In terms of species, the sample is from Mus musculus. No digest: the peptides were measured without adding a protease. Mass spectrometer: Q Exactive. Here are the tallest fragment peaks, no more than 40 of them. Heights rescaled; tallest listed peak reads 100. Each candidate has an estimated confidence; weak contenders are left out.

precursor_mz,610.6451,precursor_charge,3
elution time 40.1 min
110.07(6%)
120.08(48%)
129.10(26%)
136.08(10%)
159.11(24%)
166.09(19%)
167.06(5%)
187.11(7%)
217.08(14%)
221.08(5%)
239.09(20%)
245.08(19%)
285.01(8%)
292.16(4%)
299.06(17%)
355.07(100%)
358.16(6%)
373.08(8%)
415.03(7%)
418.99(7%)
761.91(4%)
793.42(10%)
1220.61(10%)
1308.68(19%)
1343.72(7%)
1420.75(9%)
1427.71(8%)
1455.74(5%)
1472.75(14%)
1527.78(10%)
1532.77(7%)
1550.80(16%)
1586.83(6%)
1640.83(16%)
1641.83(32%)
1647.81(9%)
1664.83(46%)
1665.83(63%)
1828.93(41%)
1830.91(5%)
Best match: DEIYKQKMGRTSLNF (fairly confident)
Precursor error: -0.4 ppm; Bonds covered: 4 of 14; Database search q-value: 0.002; Species: Mus musculus; Residues the ladder does not order: D1-E2, Y4-L13
Peak labels: 166.09 (y1), 1472.75 (y12), 793.42 (y13^2), 245.08 (b2), 358.16 (b3), 1550.80 (b13), 1664.83 (b14), 1455.74 (y12-17), 1532.77 (b13-18), 1647.81 (b14-17), 217.08 (a2), 120.08 (immonium F), 136.08 (immonium Y), 1665.83 (b14 isotope)